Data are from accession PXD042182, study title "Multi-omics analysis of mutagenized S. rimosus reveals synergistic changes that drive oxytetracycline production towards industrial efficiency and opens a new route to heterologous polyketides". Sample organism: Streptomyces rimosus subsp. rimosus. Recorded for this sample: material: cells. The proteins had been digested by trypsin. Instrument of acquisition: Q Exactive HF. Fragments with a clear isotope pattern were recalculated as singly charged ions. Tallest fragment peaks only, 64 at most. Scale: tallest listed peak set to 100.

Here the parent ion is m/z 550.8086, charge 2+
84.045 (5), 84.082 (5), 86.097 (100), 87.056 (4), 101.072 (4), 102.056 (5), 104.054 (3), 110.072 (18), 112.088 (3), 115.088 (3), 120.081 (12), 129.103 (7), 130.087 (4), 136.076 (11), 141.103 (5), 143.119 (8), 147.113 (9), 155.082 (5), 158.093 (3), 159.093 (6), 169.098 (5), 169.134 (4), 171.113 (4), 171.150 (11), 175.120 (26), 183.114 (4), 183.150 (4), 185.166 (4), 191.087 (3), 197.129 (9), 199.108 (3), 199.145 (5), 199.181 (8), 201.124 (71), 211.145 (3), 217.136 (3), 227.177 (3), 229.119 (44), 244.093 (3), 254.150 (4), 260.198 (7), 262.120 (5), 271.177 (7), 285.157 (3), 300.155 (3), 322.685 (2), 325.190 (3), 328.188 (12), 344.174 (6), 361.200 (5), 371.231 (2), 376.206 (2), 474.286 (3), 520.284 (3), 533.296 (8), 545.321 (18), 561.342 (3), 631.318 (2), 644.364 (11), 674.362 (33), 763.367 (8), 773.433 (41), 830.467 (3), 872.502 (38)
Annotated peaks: E-H2O immonium 84.045, L/I immonium 86.097, E immonium 102.056, R-NH3 immonium 112.088, y1-NH3 158.093, W immonium 159.093, internal VV-CO 171.150, y1 175.120, internal VV 199.145, a2 201.124, b2 229.119, internal VEA 300.155, b3 328.188, y2-NH3 344.174, y2 361.200, y3 474.286, y4 545.321, y5 674.362, y6 773.433, y7 872.502
First choice: DIVVEALWR
Reliability: secure
Alternatives: none
Theoretical neutral mass: 1099.6026 Da | Intensity explained: 65% | Taxon: Streptomyces rimosus | Residues whose order the peaks leave open: D1-I2